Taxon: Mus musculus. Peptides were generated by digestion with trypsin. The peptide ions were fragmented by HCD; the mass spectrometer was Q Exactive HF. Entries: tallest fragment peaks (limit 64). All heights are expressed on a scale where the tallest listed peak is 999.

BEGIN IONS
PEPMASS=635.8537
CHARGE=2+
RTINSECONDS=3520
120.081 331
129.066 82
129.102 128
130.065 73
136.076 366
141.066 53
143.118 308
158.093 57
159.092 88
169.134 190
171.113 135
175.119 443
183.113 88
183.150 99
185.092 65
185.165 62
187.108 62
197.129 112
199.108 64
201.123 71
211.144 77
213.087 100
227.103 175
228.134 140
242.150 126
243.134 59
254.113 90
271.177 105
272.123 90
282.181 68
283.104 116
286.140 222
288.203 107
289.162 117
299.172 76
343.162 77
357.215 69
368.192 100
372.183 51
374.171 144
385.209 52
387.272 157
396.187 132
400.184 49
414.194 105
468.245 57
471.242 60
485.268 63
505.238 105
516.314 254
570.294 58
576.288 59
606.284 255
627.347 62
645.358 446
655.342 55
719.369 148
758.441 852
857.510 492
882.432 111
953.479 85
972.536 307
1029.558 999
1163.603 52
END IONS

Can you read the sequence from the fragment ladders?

Given a precursor m/z of 635.8537 and a charge of 2+, the neutral mass equals 1269.693 Da.

y ladder, read from the C-terminal end, beginning with water plus a proton (19.018):
y1 175.119: +156.101 = R
y2 288.203: +113.084 = L/I
y3 387.272: +99.069 = V
y4 516.314: +129.042 = E
y5 645.358: +129.044 = E
y6 758.441: +113.083 = L/I
y7 857.510: +99.069 = V
y8 972.536: +115.026 = D
y9 1029.558: +57.022 = G
The gap from the last y ion to the whole peptide (MH+) is 241.14, which corresponds to tentatively L/I + Q, order unknown

b series (read from the N-terminus; start 1.007, a proton):
b? 129.066: +128.059 = tentatively Q, or A + G, order unknown
b? 242.150: +113.084 = L/I
b? 299.172: +57.022 = G
b? 414.194: +115.022 = D

These steps get as far as (128.059 Da)LGDVLEEVLR, leaving the gaps open. I and L are not distinguished.

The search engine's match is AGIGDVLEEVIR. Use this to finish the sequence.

- AG: calculated 128.059, observed 128.059
The peptide's calculated mass is 1269.693 Da.

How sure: very high
Peak identities:
* 129.066 = b2
* 143.118 = GI-CO internal
* 158.093 = y1-NH3
* 171.113 = GI internal
* 175.119 = y1
* 228.134 = GIG internal
* 242.150 = b3
* 243.134 = LE internal
* 271.177 = y2-NH3
* 272.123 = GDV internal
* 286.140 = IGD internal
* 288.203 = y2
* 299.172 = b4
* 343.162 = GIGD internal
* 385.209 = IGDV internal
* 387.272 = y3
* 396.187 = b5-H2O
* 414.194 = b5
* 471.242 = VLEE internal
* 516.314 = y4
* 627.347 = parent-NH3 2+
* 645.358 = y5
* 758.441 = y6
* 857.510 = y7
* 972.536 = y8
* 1029.558 = y9